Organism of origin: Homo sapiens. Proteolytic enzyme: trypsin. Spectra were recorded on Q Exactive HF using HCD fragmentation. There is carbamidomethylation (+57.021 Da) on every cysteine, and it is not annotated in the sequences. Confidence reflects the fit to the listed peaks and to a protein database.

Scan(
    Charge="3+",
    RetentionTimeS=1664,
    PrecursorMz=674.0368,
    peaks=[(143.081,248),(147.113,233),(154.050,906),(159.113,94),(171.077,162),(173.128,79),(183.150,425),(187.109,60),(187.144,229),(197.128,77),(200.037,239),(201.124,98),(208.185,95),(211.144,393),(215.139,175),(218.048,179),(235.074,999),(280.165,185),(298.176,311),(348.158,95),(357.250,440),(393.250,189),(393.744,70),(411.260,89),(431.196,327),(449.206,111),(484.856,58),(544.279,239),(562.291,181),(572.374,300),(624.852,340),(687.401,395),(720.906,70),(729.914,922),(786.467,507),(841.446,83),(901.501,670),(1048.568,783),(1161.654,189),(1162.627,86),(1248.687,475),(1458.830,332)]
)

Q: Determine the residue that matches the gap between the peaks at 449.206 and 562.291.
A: The difference is 113.085, which corresponds to leucine or isoleucine (L/I), residue mass 113.084.

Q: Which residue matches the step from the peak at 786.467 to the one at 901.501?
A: Taking the difference yields 115.034, in agreement with aspartate (D), residue mass 115.027.

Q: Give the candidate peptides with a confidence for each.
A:
  SM[Oxidation]LTLPLSLFDVDSKPLK, 0.99

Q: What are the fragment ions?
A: 147.113 [y1], 171.077 [b2-CH4SO], 173.128 [LS-CO internal], 183.150 [LP-CO internal], 187.144 [LT-CO internal], 197.128 [LT-H2O internal], 201.124 [LS internal], 211.144 [LP internal], 215.139 [LT internal], 235.074 [b2], 280.165 [PLS-H2O internal], 298.176 [PLS internal], 348.158 [b3], 357.250 [y3], 393.744 [y7^2+], 411.260 [LPLS internal], 431.196 [b4-H2O], 449.206 [b4], 544.279 [b5-H2O], 562.291 [b5], 572.374 [y5], 624.852 [y11^2+], 687.401 [y6], 720.906 [y13-H2O^2+], 729.914 [y13^2+], 786.467 [y7], 841.446 [b8-H2O], 901.501 [y8], 1048.568 [y9], 1161.654 [y10], 1248.687 [y11], 1458.830 [y13]

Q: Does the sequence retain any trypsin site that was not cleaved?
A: No site was missed.

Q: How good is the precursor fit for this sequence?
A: With a calculated m/z of 674.0393, the error comes to -3.8 ppm.

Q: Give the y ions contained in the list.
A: y1, y3, y5, y6, y7, y8, y9, y10, y11 and y13.

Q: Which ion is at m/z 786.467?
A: m/z 786.467 represents y7, namely the last 7 residues (VDSKPLK), charge 1+.